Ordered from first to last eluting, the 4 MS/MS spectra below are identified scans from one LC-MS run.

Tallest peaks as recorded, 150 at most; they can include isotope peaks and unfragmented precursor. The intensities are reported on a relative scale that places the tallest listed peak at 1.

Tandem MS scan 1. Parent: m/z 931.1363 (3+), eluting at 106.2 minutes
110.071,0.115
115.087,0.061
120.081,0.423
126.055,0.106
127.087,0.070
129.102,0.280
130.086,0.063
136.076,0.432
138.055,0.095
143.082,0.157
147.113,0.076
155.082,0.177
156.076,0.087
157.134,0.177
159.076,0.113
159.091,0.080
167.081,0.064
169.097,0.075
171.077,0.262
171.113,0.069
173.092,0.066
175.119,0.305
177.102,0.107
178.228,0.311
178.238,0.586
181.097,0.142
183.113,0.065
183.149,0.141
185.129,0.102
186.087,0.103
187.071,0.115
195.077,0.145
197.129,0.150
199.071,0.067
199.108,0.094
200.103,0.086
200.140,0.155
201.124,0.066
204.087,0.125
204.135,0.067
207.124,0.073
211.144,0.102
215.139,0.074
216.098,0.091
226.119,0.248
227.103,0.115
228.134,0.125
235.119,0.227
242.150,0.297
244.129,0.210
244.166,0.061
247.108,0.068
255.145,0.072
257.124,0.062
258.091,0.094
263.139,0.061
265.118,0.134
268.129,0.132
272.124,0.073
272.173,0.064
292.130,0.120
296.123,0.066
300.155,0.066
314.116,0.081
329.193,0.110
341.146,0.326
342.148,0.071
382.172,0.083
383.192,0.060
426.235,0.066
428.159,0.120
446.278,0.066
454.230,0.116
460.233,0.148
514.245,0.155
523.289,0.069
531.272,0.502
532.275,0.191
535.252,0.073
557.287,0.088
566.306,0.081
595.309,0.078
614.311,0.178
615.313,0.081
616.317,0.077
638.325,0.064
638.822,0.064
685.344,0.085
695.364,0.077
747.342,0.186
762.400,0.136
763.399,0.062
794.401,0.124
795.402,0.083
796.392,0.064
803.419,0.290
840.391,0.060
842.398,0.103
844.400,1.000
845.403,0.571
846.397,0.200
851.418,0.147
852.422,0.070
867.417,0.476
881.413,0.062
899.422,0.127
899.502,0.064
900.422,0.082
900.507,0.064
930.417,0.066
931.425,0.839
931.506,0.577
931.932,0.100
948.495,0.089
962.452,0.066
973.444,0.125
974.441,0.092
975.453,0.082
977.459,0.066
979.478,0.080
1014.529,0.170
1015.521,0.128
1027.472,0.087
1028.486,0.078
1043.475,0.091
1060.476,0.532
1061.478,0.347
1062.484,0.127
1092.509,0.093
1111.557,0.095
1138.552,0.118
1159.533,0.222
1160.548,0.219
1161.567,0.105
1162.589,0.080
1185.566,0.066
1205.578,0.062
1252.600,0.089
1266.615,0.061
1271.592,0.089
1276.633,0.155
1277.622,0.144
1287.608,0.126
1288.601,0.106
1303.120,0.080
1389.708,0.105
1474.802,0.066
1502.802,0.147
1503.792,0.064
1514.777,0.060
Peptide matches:
  ALSQEITRDFN(+0.98)LLQVSEPSEPC(+57.02)VR with an M+2 precursor	85%
  another sequence or form	15%
Modifications: deamidation on N11 and carbamidomethylation on C22
Identified fragments: 175.12 = y1, 531.27 = y4, 747.34 = y6, 844.40 = y7, 973.44 = y8, 1060.48 = y9, 1159.53 = y10, 1287.61 = y11, 1303.12 = y22 2+, 185.13 = b2, 899.50 = b8, 1014.53 = b9, 1161.57 = b10, 1276.63 = b11, 638.82 = b11 2+, 1389.71 = b12, 695.36 = b12 2+, 1502.80 = b13, 514.25 = y4-NH3, 383.19 = b4-NH3, 157.13 = a2, 244.17 = a3, 1474.80 = a13, 120.08 = Imm-F, 532.28 = y4 isotope, 845.40 = y7 isotope, 900.51 = b8 isotope, 974.44 = y8 isotope, 975.45 = y8 2nd isotope, 1061.48 = y9 isotope, 1062.48 = y9 2nd isotope, 1288.60 = y11 isotope

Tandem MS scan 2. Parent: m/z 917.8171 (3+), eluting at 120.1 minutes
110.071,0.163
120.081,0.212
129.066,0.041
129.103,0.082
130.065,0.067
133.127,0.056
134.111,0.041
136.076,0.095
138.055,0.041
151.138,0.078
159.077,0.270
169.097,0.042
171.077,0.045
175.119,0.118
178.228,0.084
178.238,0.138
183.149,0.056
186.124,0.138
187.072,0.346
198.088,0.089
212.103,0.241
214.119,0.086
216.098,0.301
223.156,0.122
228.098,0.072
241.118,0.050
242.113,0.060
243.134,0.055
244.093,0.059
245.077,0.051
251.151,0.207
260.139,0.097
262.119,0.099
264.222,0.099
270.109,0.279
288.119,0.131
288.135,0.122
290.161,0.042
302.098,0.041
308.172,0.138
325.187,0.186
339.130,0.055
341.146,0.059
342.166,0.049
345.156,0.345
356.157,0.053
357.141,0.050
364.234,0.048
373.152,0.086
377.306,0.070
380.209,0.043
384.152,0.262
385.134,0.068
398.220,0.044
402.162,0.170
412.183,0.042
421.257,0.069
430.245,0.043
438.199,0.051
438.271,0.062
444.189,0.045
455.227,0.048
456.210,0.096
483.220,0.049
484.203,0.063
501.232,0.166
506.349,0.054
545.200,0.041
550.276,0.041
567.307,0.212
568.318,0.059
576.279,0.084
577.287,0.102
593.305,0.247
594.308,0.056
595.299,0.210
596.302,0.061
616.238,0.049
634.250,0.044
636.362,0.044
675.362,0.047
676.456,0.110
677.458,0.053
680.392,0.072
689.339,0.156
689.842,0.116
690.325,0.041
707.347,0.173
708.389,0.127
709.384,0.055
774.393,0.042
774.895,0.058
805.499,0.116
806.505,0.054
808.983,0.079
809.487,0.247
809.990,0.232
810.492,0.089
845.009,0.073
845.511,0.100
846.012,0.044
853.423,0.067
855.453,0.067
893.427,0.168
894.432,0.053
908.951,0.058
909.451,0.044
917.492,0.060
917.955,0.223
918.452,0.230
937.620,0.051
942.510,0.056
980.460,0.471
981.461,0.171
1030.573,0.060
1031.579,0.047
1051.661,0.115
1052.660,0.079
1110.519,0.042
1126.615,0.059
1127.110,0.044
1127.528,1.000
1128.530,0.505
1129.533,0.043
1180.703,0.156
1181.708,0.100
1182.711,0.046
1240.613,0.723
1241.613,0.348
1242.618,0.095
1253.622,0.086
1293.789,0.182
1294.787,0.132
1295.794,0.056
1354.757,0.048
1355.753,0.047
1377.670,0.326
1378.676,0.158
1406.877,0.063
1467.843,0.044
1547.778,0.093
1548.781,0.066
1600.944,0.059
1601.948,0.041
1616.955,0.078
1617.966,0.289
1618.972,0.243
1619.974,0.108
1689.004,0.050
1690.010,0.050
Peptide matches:
  DATNVGDEGGFAPNILENK(+4.03)EGLELLK(+4.03)	99%
Modifications: a SILAC label on K19 and a SILAC label on K26
Identified fragments: 151.14 = y1, 264.22 = y2, 377.31 = y3, 506.35 = y4, 676.46 = y6, 805.50 = y7, 937.62 = y8, 1051.66 = y9, 1180.70 = y10, 1293.79 = y11, 1406.88 = y12, 1617.97 = y14, 809.49 = y14 2+, 1689.00 = y15, 845.01 = y15 2+, 187.07 = b2, 288.12 = b3, 402.16 = b4, 501.23 = b5, 133.13 = y1-H2O, 134.11 = y1-NH3, 1600.94 = y14-NH3, 270.11 = b3-H2O, 384.15 = b4-H2O, 385.13 = b4-NH3, 483.22 = b5-H2O, 484.20 = b5-NH3, 159.08 = a2, 244.09 = int EGG, 262.12 = int GGF, 302.10 = int GDE, 325.19 = int PNI, 438.27 = int PNIL, 120.08 = Imm-F, 677.46 = y6 isotope, 806.51 = y7 isotope, 809.99 = y14 2+ isotope, 810.49 = y14 2+ 2nd isotope, 845.51 = y15 2+ isotope, 846.01 = y15 2+ 2nd isotope, 1052.66 = y9 isotope, 1181.71 = y10 isotope, 1182.71 = y10 2nd isotope, 1294.79 = y11 isotope, 1295.79 = y11 2nd isotope, 1601.95 = y14-NH3 isotope, 1618.97 = y14 isotope, 1619.97 = y14 2nd isotope, 1690.01 = y15 isotope

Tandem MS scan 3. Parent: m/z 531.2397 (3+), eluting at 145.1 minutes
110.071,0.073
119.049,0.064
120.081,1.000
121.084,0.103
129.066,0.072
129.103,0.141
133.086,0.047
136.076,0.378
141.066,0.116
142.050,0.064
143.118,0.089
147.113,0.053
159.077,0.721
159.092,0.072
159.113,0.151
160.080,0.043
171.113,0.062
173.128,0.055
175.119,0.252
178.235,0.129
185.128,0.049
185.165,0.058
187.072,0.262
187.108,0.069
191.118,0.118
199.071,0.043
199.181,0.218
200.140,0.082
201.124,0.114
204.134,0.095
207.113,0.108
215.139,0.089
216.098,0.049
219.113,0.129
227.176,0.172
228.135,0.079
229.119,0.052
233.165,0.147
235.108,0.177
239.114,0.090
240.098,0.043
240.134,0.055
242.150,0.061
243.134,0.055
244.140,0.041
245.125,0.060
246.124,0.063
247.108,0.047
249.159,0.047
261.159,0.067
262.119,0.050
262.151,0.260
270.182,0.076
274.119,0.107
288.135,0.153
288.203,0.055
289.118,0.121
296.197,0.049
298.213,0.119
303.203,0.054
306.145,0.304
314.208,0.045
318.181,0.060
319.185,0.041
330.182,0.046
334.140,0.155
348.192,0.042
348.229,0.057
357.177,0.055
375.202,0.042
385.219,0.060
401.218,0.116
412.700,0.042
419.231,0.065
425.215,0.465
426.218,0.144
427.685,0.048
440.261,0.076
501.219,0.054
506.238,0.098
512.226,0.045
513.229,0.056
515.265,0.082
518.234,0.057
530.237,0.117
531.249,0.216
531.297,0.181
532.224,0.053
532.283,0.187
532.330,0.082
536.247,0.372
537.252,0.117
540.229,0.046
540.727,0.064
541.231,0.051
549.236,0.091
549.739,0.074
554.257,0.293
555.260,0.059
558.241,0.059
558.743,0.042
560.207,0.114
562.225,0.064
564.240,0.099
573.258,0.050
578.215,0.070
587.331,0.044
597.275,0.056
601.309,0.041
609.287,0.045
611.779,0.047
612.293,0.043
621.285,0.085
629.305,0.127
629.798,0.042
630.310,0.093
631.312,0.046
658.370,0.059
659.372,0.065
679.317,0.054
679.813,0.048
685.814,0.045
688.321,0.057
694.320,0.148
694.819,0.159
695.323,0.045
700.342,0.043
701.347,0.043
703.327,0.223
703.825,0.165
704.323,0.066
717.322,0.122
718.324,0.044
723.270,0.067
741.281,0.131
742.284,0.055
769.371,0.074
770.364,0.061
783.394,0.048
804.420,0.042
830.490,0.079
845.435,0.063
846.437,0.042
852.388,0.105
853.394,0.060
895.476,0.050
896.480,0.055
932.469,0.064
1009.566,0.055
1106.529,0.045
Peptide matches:
  DAFLGSFLYEYSR plus an aluminium ion in place of three protons (+23.958 Da), site not determined	90%
Identified fragments: 175.12 = y1, 262.15 = y2, 425.22 = y3, 578.22 = y4, 741.28 = y5, 427.69 = y6 2+, 501.22 = y7 2+, 703.33 = y11 2+, 187.07 = b2, 334.14 = b3, 244.14 = y2-H2O, 245.13 = y2-NH3, 560.21 = y4-H2O, 723.27 = y5-H2O, 564.24 = y9-H2O 2+, 694.32 = y11-H2O 2+, 159.08 = a2, 306.15 = a3, 143.12 = int LG-CO, 171.11 = int LG, 191.12 = int AF-CO, 207.11 = int SF-CO, 219.11 = int AF, 233.17 = int FL-CO, 235.11 = int SF, 261.16 = int FL, 318.18 = int FLG, 330.18 = int SFL-H2O, 348.19 = int SFL, 120.08 = Imm-F, 136.08 = Imm-Y, 121.08 = Imm-F isotope, 160.08 = a2 isotope, 426.22 = y3 isotope, 694.82 = y11-H2O 2+ isotope, 695.32 = y11-H2O 2+ 2nd isotope, 703.83 = y11 2+ isotope, 704.32 = y11 2+ 2nd isotope, 742.28 = y5 isotope

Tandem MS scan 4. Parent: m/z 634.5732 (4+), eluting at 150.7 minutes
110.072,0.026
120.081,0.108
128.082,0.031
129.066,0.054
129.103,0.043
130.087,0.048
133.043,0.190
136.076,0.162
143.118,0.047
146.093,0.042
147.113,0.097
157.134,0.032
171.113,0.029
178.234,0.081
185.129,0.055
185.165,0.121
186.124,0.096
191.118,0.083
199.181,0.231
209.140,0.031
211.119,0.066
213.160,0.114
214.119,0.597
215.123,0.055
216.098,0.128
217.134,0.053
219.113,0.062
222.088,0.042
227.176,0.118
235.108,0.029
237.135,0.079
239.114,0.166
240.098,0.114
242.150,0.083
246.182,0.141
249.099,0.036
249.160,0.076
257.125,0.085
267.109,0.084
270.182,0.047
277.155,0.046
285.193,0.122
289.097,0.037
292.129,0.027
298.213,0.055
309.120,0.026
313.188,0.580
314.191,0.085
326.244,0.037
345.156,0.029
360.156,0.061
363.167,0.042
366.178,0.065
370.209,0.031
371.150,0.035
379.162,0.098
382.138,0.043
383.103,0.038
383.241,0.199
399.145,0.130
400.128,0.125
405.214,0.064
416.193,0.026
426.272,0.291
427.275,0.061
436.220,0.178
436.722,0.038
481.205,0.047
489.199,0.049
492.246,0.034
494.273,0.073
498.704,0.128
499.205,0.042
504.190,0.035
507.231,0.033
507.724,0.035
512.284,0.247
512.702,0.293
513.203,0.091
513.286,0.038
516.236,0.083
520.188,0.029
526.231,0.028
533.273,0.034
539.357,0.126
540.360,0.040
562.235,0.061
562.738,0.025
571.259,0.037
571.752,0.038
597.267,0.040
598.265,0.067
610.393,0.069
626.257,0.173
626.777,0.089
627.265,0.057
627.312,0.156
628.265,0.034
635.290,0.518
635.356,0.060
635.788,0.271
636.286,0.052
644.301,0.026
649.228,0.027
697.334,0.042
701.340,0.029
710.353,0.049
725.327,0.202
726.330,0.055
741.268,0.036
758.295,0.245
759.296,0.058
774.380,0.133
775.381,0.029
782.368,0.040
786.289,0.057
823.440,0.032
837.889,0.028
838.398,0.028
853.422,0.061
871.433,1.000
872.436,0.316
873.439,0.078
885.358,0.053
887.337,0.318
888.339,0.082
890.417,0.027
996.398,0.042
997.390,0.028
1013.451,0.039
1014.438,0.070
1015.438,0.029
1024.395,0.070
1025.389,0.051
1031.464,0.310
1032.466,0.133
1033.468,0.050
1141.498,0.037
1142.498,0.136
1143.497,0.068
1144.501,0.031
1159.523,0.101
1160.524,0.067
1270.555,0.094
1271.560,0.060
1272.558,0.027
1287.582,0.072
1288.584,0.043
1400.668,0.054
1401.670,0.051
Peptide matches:
  (+43.01)-GLVLIAFSQYLQQC(+57.02)PFDEHVK	90%
Modifications: carbamylation on the N-terminus and carbamidomethylation on C14
Identified fragments: 147.11 = y1, 246.18 = y2, 383.24 = y3, 512.28 = y4, 627.31 = y5, 774.38 = y6, 871.43 = y7, 436.22 = y7 2+, 1031.46 = y8, 516.24 = y8 2+, 1159.52 = y9, 1287.58 = y10, 1400.67 = y11, 782.37 = y12 2+, 214.12 = b2, 313.19 = b3, 426.27 = b4, 539.36 = b5, 610.39 = b6, 129.10 = y1-H2O, 130.09 = y1-NH3, 494.27 = y4-H2O, 853.42 = y7-H2O, 1013.45 = y8-H2O, 1014.44 = y8-NH3, 507.23 = y8-H2O 2+, 507.72 = y8-NH3 2+, 1142.50 = y9-NH3, 571.26 = y9-H2O 2+, 571.75 = y9-NH3 2+, 1270.56 = y10-NH3, 837.89 = y13-NH3 2+, 186.12 = a2, 285.19 = a3, 157.13 = int IA-CO, 185.13 = int IA, 185.17 = int LV-CO, 191.12 = int AF-CO, 199.18 = int LI-CO, 209.14 = int HV-CO, 213.16 = int LV, 216.10 = int SQ, 219.11 = int AF, 227.18 = int LI, 235.11 = int FS, 237.14 = int HV, 239.11 = int EH-CO, 242.15 = int LQ, 249.10 = int EH-H2O, 249.16 = int YL-CO, 257.13 = int QQ, 267.11 = int EH, 277.16 = int YL, 289.10 = int QC(+57.02), 292.13 = int QY, 298.21 = int LIA, 326.24 = int LVL, 345.16 = int FSQ-H2O, 360.16 = int PFD, 363.17 = int FSQ, 366.18 = int EHV, 370.21 = int LQQ, 379.16 = int SQY, 382.14 = int DEH, 405.21 = int QYL, 481.21 = int DEHV, 489.20 = int PFDE, 492.25 = int SQYL, 520.19 = int C(+57.02)PFD, 526.23 = int FSQY, 533.27 = int QYLQ, 626.26 = int PFDEH, 725.33 = int PFDEHV, 110.07 = Imm-H, 120.08 = Imm-F, 133.04 = Imm-C(cam), 136.08 = Imm-Y, 215.12 = b2 isotope, 314.19 = b3 isotope, 427.28 = b4 isotope, 436.72 = y7 2+ isotope, 513.29 = y4 isotope, 540.36 = b5 isotope, 627.27 = int PFDEH isotope, 628.27 = int PFDEH 2nd isotope, 726.33 = int PFDEHV isotope, 775.38 = y6 isotope, 838.40 = y13-NH3 2+ isotope, 872.44 = y7 isotope, 873.44 = y7 2nd isotope, 1015.44 = y8-NH3 isotope, 1032.47 = y8 isotope, 1033.47 = y8 2nd isotope, 1143.50 = y9-NH3 isotope, 1144.50 = y9-NH3 2nd isotope, 1160.52 = y9 isotope, 1271.56 = y10-NH3 isotope, 1272.56 = y10-NH3 2nd isotope, 1288.58 = y10 isotope, 1401.67 = y11 isotope

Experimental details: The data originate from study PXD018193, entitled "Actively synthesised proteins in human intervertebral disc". Sampled organism(s): Homo sapiens. Conditions of this sample: material: nucleus pulposus; clinical group: adolescent idiopathic scoliosis (young, non-degenerated); treatment: ex vivo explant culture with heavy arginine and lysine in hypoxia (1% oxygen); time: 7 days; medium: arginine- and lysine-free alpha-MEM with 10% dialysed FBS, Arg6 and Lys4. The protease used was trypsin. Instrument and fragmentation method: Orbitrap Fusion Lumos, HCD.